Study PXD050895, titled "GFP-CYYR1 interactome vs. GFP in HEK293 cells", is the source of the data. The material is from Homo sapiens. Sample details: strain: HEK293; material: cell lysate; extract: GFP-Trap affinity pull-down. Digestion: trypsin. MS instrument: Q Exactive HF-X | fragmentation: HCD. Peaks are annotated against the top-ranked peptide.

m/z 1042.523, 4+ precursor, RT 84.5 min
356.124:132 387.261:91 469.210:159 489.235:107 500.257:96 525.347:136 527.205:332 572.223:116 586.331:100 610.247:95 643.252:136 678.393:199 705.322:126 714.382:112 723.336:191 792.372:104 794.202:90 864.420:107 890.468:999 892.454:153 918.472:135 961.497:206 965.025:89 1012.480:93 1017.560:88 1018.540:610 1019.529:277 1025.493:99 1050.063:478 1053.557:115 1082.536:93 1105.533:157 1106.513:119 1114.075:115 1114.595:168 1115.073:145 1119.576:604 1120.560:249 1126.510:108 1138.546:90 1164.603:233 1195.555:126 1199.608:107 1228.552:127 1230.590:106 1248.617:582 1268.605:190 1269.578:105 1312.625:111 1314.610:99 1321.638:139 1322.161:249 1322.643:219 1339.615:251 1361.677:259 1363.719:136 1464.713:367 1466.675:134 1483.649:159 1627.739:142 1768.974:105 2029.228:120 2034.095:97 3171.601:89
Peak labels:
525.347 → y4
714.382 → y12-NH3 2+
918.472 → y7
1017.560 → y8
1050.063 → y18 2+
1105.533 → b10
1114.075 → y20 2+
1164.603 → y21 2+
1268.605 → b11
1321.638 → b12-H2O
1322.643 → b12-H2O isotope
1339.615 → b12
Peptide call: VNPSQTHNNLYAWGQETGAPILTDDVSLQVFMDHLKK
Probability correct: 0.90
Chemical formula: C185H284N50O58S | Intensity explained: 19% | Source protein: Protein transport protein Sec23B (SEC23B, Q15437) | Location: 724-760 | Protein's organism: Homo sapiens | Measured neutral mass: 4166.063 Da | Residues whose order the peaks leave open: V1-L10, W13-E16, G18-A19, P20-Q29, F31-D33, H34-K37